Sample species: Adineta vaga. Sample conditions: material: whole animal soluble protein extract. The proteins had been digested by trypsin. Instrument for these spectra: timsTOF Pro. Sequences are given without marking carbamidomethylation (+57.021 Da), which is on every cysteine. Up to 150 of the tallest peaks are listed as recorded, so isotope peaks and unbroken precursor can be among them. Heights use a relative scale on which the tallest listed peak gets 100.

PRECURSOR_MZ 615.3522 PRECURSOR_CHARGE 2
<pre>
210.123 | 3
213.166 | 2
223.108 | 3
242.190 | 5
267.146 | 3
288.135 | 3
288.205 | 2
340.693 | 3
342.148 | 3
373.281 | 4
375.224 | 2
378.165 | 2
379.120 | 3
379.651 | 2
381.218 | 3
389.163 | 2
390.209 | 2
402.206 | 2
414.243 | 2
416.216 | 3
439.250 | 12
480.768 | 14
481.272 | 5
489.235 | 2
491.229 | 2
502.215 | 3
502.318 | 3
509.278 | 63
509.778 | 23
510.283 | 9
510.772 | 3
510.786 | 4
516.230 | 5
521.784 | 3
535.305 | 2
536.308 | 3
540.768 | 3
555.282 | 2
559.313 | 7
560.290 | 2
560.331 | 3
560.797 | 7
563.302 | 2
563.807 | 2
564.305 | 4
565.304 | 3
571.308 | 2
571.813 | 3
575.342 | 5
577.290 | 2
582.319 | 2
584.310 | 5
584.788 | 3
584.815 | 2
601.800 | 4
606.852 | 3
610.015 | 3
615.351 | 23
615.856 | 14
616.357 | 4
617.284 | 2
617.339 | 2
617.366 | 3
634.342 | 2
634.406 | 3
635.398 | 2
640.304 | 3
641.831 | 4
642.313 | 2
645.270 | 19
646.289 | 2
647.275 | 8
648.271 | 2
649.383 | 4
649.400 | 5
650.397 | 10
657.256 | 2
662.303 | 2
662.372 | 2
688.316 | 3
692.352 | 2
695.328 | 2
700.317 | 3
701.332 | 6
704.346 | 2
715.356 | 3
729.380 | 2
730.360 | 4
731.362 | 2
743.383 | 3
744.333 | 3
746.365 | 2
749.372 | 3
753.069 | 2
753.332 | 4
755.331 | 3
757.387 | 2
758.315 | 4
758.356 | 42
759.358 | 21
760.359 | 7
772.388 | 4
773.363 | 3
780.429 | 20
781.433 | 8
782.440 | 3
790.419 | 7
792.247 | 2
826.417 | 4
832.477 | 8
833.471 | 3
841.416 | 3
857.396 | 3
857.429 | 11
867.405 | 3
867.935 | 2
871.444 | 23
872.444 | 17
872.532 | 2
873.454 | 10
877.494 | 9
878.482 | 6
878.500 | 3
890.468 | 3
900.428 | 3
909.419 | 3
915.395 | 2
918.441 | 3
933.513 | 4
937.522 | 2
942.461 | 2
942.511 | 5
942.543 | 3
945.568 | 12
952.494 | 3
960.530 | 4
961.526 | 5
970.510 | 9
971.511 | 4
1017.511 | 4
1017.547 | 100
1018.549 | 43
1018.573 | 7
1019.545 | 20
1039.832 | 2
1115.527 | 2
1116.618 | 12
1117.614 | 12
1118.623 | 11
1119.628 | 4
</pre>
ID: IVGT[-18.0106]PMFELLK (confidence 0.90)
Chemical formula: C59H96N12O14S | Precursor mass error: +0.7 ppm | Explained intensity: 49% | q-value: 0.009 | Precursor neutral mass: 1228.690 Da | Order not shown by the fragments: L10-K11
What each peak is:
  242.190 a3
  373.281 y3
  439.250 y7^2
  480.768 y8^2
  481.272 y8^2 isotope
  502.318 y4
  509.278 y9^2
  509.778 y9^2 isotope
  510.283 y9^2 2nd isotope
  510.786 y9^2 3rd isotope
  563.302 b6-H2O
  606.852 parent-NH3^2
  615.351 parent^2
  615.856 parent^2 isotope
  616.357 parent^2 2nd isotope
  649.400 y5
  780.429 y6
  781.433 y6 isotope
  782.440 y6 2nd isotope
  857.429 b8
  877.494 y7
  878.500 y7 isotope
  942.511 y8-H2O
  952.494 b9-H2O
  960.530 y8
  961.526 y8 isotope
  970.510 b9
  971.511 b9 isotope
  1017.547 y9
  1018.549 y9 isotope
  1019.545 y9 2nd isotope
  1116.618 y10
  1117.614 y10 isotope
  1118.623 y10 2nd isotope
  1119.628 y10 3rd isotope